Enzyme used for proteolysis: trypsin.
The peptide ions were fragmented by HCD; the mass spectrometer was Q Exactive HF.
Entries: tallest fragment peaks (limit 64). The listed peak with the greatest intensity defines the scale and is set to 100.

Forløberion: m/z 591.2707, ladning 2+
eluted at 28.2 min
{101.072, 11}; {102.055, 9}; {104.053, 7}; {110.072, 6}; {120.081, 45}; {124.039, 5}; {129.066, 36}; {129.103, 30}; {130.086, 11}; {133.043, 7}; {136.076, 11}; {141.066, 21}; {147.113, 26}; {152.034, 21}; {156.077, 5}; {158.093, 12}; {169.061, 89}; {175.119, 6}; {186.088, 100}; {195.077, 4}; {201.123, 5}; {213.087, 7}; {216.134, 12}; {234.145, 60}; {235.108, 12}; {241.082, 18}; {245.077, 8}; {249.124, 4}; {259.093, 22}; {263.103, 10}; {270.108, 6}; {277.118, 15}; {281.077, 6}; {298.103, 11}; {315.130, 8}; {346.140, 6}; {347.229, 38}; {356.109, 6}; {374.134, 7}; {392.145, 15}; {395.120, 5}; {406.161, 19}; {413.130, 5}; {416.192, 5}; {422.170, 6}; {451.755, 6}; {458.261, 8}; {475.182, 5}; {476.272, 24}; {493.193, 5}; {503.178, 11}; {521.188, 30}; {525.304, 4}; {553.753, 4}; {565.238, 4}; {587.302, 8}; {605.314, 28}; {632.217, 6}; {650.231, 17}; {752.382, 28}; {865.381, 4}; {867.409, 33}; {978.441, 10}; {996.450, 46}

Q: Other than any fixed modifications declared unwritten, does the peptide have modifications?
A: No, nothing to report.

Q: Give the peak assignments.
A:
101.072 immonium Q
102.055 immonium E
120.081 immonium F
129.103 y1-H2O
130.086 y1-NH3
147.113 y1
158.093 a2
169.061 b2-NH3
186.088 b2
201.123 internal IS
216.134 y2-H2O
234.145 y2
235.108 internal DF-CO
241.082 internal EE-H2O
245.077 internal ED
249.124 internal FE-CO
259.093 internal EE
263.103 internal DF
277.118 internal FE
298.103 b3-NH3
315.130 b3
347.229 y3
374.134 internal EDF-H2O
392.145 internal EDF
406.161 internal FEE
413.130 b4-NH3
458.261 y4-H2O
476.272 y4
521.188 internal EDFE
553.753 y9-H2O^2
587.302 y5-H2O
605.314 y5
752.382 y6
867.409 y7
978.441 y8-H2O
996.450 y8

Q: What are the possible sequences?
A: GQEDFEEISK
How sure: 0.99

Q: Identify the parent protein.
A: Sorting nexin-2 (LOC116297462, A0A6P8IA27, Actinia tenebrosa), residues 434 to 443.

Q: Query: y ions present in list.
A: y1, y2, y3, y4, y5, y6, y7 and y8.

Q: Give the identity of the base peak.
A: m/z 186.088 is labelled b2, which refers to the first 2 residues (GQ), charge 1+.